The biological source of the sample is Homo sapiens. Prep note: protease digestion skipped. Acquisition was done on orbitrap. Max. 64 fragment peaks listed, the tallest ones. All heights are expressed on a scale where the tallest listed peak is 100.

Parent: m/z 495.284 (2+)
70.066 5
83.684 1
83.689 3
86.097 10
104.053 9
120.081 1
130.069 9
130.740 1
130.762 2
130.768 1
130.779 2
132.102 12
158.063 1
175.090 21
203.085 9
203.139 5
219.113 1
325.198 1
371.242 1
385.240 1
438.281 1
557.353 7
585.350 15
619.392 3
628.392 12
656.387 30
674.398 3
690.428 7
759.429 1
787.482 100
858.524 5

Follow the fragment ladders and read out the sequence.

The precursor appears at m/z 495.284 with charge 2+; its neutral mass is 988.553 Da.

y series, read from the C-terminus, beginning at water plus a proton (19.018):
y1 132.102: +113.084 = L/I
y2 203.139: +71.037 = A
y ion 619.392: +416.253 = an open gap
y ion 690.428: +71.036 = A
y ion 787.482: +97.054 = P
y ion 858.524: +71.042 = A
Going from the last y ion to the whole peptide (MH+): 131.04 = M

Together the steps give MAPA[gap 416.253]AL, with each open stretch written as its mass. Leu and Ile weigh the same, so both are written L.

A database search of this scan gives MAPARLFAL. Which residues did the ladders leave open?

The gap of 416.253 is RLF, calculated 416.254.
Total: 988.553 Da calculated, 988.553 Da from the precursor.

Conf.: 0.99
Fragment ions: 132.102 y1 | 203.139 y2 | 619.392 y5 | 690.428 y6 | 787.482 y7 | 858.524 y8 | 203.085 b2 | 175.090 a2 | 219.113 int(FA) | 325.198 int(PAR) | 438.281 int(PARL) | 585.350 int(PARLF) | 656.387 int(PARLFA) | 70.066 imm P | 86.097 imm L/I | 104.053 imm M | 120.081 imm F